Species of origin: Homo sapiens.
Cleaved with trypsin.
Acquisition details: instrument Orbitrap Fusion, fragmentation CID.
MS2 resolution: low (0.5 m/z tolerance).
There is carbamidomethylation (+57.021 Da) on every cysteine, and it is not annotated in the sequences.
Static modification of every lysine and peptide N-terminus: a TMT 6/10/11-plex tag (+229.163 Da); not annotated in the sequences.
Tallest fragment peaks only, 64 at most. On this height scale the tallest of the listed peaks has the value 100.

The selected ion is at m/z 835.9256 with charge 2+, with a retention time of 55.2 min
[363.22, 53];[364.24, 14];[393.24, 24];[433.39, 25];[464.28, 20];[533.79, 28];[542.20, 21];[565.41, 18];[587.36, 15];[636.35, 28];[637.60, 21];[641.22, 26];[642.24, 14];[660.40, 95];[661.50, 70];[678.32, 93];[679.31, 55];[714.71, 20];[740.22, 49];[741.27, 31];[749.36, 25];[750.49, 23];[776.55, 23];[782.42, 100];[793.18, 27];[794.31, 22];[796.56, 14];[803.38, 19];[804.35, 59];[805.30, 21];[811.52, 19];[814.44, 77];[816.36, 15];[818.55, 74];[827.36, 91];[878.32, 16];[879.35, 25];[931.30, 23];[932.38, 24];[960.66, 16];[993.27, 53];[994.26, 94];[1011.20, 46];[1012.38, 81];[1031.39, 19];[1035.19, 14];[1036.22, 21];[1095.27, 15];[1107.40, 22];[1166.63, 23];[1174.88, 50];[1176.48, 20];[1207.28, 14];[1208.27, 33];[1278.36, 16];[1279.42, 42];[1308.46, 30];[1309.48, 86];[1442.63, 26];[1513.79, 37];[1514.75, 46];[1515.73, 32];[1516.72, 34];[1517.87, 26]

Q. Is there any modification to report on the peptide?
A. No modification to report.

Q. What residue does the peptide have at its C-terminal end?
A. Arginine (R)

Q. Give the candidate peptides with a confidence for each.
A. YATALEDTVDTSR
Probability: 99%

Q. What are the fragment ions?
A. 363.22 y3; 364.24 y3 M+1; 393.24 b1; 464.28 b2; 565.41 b3; 636.35 b4; 678.32 y6; 749.36 b5; 793.18 y7; 878.32 b6; 993.27 b7; 1035.19 y9; 1207.28 y11; 1278.36 y12; 1308.46 b10

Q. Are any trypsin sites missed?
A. No, none.

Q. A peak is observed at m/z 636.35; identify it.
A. m/z 636.35 corresponds to b4, i.e. the first 4 residues (YATA), charge 1+.